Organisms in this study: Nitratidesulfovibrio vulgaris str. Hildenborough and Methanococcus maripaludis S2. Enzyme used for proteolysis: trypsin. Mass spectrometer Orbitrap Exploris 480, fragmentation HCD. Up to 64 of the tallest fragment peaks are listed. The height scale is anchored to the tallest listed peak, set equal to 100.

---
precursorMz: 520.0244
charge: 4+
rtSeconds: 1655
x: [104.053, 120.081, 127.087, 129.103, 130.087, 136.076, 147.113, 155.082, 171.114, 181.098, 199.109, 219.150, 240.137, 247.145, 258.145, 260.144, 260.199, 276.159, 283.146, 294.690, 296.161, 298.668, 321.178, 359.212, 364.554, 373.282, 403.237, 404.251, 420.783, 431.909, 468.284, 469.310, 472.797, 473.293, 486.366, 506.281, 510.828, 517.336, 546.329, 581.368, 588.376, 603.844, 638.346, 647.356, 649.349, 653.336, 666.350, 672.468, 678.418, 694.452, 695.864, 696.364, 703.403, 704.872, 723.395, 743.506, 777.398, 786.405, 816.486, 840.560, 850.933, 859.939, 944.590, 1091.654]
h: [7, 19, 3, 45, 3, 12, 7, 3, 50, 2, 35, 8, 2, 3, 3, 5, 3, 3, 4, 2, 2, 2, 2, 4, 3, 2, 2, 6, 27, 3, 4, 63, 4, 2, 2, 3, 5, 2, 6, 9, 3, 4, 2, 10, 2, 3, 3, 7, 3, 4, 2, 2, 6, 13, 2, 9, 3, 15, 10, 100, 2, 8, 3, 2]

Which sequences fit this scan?
MKVFYDSDFKLDALKEK (0.99)

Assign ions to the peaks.
129.103 y1-H2O, 120.081 immonium F, 786.405 y13^2+, 704.872 y12^2+, 136.076 immonium Y, 647.356 y11^2+, 816.486 y7, 859.939 y14^2+, 104.053 immonium M, 147.113 y1, 546.329 y9^2+, 703.403 y6, 404.251 y3, 260.144 b2, 603.844 y10^2+, 359.212 b3, 472.797 y8^2+, 276.159 y2, 588.376 y5, 258.145 y2-H2O, 506.281 b4, 130.087 y1-NH3, 777.398 y13-H2O^2+, 431.909 y11^3+, 944.590 y8, 364.554 y9^3+, 294.690 y5^2+, 696.364 y12-NH3^2+, 695.864 y12-H2O^2+, 517.336 y4, 850.933 y14-H2O^2+, 1091.654 y9, 649.349 y16^3+
Likely interfering peptide: TPPASVLLIK, charge 2, m/z 519.83; its peaks: 199.109 b2, 260.199 y2, 296.161 b3, 373.282 y3, 486.366 y4, 672.468 y6, 743.506 y7, 840.560 y8